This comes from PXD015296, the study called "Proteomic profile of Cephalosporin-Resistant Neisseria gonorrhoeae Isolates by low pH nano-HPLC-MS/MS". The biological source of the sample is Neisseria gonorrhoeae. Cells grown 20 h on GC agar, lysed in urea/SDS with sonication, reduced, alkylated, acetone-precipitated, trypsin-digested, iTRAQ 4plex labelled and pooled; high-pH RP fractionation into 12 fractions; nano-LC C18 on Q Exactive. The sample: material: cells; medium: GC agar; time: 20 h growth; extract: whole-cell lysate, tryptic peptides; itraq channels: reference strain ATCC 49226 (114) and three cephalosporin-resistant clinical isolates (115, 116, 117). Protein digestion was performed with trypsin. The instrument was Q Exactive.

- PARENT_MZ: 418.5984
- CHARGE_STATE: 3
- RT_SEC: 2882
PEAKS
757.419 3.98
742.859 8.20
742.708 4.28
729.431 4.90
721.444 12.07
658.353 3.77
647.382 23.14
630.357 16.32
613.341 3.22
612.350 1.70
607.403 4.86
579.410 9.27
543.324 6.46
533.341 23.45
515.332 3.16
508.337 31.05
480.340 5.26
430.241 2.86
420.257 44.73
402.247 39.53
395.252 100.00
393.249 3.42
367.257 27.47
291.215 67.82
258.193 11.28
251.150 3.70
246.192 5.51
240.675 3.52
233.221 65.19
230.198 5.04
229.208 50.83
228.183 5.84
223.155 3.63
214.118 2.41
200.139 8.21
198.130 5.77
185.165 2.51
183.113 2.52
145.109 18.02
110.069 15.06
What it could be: {"[+144.1021]-IHIVNLEK[+144.1021]": "99%"}
Calculated monoisotopic mass: 1252.7747 Da
Explained intensity: 72%
Bonds covered: 7 of 7
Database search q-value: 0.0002
Source protein: Small ribosomal subunit protein uS2 (rpsB, Q5F5F3)
Residues: 38-45
Annotation: 291.22 (y1) | 420.26 (y2) | 533.34 (y3) | 647.38 (y4) | 258.19 (b1) | 395.25 (b2) | 198.13 (b2++) | 508.34 (b3) | 607.40 (b4) | 721.44 (b5) | 402.25 (y2-H2O) | 515.33 (y3-H2O) | 630.36 (y4-NH3) | 729.43 (y5-NH3) | 230.20 (a1) | 367.26 (a2) | 480.34 (a3) | 579.41 (a4) | 214.12 (internal VN) | 223.16 (internal HI-CO) | 251.15 (internal HI) | 110.07 (H immonium) | 145.11 (tag ion)